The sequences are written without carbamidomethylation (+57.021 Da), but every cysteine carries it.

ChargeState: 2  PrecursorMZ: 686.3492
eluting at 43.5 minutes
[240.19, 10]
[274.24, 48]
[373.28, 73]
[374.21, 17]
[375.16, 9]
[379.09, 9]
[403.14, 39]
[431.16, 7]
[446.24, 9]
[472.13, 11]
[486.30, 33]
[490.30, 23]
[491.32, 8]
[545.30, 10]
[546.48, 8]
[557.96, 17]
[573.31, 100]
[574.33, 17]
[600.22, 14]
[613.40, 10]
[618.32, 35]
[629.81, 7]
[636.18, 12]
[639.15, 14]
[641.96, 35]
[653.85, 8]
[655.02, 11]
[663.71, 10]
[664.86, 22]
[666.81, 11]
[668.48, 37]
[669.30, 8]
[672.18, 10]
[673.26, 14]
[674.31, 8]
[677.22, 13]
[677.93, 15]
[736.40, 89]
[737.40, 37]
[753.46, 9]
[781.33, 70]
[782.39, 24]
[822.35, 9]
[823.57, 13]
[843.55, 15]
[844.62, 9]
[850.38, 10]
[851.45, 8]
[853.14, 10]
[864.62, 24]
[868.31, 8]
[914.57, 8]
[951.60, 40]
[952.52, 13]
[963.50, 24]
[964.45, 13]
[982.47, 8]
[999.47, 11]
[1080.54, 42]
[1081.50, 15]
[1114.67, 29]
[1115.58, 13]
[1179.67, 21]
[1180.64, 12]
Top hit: EQYSQYSLVVR
ID confidence: 99%
Modifications: none | Theoretical neutral mass: 1370.6830 Da | Share of listed intensity explained: 66% | Precursor neutral mass: 1370.684 Da | Order not fixed by the main ion series: E1-Q2, V10-R11
Fragment assignments:
[240.19, 10] <b2-18>
[274.24, 48] <y2>
[373.28, 73] <y3>
[374.21, 17] <y3 M+1>
[375.16, 9] <?>
[379.09, 9] <?>
[403.14, 39] <b3-18>
[431.16, 7] <?>
[446.24, 9] <?>
[472.13, 11] <?>
[486.30, 33] <y4>
[490.30, 23] <b4-18>
[491.32, 8] <?>
[545.30, 10] <?>
[546.48, 8] <?>
[557.96, 17] <y9^2>
[573.31, 100] <y5>
[574.33, 17] <y5 M+1>
[600.22, 14] <?>
[613.40, 10] <?>
[618.32, 35] <b5-18>
[629.81, 7] <?>
[636.18, 12] <b5>
[639.15, 14] <?>
[641.96, 35] <?>
[653.85, 8] <?>
[655.02, 11] <?>
[663.71, 10] <?>
[664.86, 22] <?>
[666.81, 11] <?>
[668.48, 37] <?>
[669.30, 8] <?>
[672.18, 10] <?>
[673.26, 14] <?>
[674.31, 8] <?>
[677.22, 13] <precursor-18^2>
[677.93, 15] <?>
[736.40, 89] <y6>
[737.40, 37] <y6 M+1>
[753.46, 9] <?>
[781.33, 70] <b6-18>
[782.39, 24] <b6-18 M+1>
[822.35, 9] <?>
[823.57, 13] <?>
[843.55, 15] <?>
[844.62, 9] <?>
[850.38, 10] <?>
[851.45, 8] <?>
[853.14, 10] <?>
[864.62, 24] <y7>
[868.31, 8] <b7-18>
[914.57, 8] <?>
[951.60, 40] <y8>
[952.52, 13] <y8 M+1>
[963.50, 24] <?>
[964.45, 13] <?>
[982.47, 8] <b8-17>
[999.47, 11] <b8>
[1080.54, 42] <b9-18>
[1081.50, 15] <?>
[1114.67, 29] <y9>
[1115.58, 13] <y9 M+1>
[1179.67, 21] <b10-18>
[1180.64, 12] <b10-18 M+1>

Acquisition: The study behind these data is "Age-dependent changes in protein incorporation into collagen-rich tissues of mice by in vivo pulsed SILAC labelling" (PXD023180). Organism(s): Mus musculus. Recorded for this sample: treatment: pulsed SILAC heavy lysine diet. The enzyme used for digestion was trypsin. Fragment ions were generated by CID. The fragment scans are low resolution (about ±0.5 m/z).